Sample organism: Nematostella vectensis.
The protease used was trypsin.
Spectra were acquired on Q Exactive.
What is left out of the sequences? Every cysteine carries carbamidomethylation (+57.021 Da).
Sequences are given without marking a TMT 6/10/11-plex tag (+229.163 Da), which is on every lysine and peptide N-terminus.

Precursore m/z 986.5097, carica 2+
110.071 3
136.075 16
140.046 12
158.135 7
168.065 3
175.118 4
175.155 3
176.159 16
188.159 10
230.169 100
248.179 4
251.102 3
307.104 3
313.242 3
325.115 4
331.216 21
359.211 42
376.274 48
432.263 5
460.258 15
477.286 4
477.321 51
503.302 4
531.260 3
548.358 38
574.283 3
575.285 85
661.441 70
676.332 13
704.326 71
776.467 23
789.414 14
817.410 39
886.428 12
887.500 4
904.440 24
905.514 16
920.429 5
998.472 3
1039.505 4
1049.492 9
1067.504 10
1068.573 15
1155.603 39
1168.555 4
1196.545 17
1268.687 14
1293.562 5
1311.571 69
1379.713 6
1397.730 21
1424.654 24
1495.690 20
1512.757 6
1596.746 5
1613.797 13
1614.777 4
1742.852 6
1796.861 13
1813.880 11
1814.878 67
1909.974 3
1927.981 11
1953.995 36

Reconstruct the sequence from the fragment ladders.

The precursor m/z of 986.5097 at charge 2+ translates to a neutral mass of 1971.005 Da.

y ions: C-terminus first, starting mass water plus a proton (19.018):
y1 376.274: +357.256 = K(+229.16)
y2 477.321: +101.047 = T
y3 548.358: +71.037 = A
y4 661.441: +113.083 = L/I
y5 776.467: +115.026 = D
y6 905.514: +129.047 = E
y7 1068.573: +163.059 = Y
y8 1155.603: +87.030 = S
y9 1268.687: +113.084 = L/I
y10 1397.730: +129.043 = E
y11 1512.757: +115.027 = D
y12 1613.797: +101.040 = T
How far from the last y ion to MH+? 358.22 = E with the terminal +229.16

The b series goes from the N-terminus, and its starting value is a proton (1.007):
b1 359.211: +358.204 = E with the terminal +229.16
b2 460.258: +101.047 = T
b3 575.285: +115.027 = D
b4 704.326: +129.041 = E
b5 817.410: +113.084 = L/I
b6 904.440: +87.030 = S
b7 1067.504: +163.064 = Y
b8 1196.545: +129.041 = E
b9 1311.571: +115.026 = D
b10 1424.654: +113.083 = L/I
b11 1495.690: +71.036 = A
b12 1596.746: +101.056 = T
The gap from the last b ion to the whole peptide (MH+, less water) is 357.26, which corresponds to K(+229.16)

matched_peptide = ETDEISYEDLATK; calculated_mass = 1971.009 Da. Telling L from I takes more than these masses.

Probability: 99%
Peak identities: cleaved tag 230.17, b3 575.29, b4 704.33, y4 661.44, b9 1311.57, y2 477.32, y1 376.27, b1 359.21, b5 817.41, y8 1155.60, y3 548.36, b6 904.44, b10 1424.65, y5 776.47, y10 1397.73, a1 331.22, b11 1495.69, b8 1196.55, Y immonium 136.08, y6 905.51, y7 1068.57, b2 460.26, a5 789.41, y9 1268.69, a4 676.33, y12 1613.80, b6-H2O 886.43, b7 1067.50, b7-H2O 1049.49, y11 1512.76, y10-H2O 1379.71, b9-H2O 1293.56, a2 432.26, b12 1596.75, a7 1039.51, a8 1168.56, y6-H2O 887.50, int. SY 251.10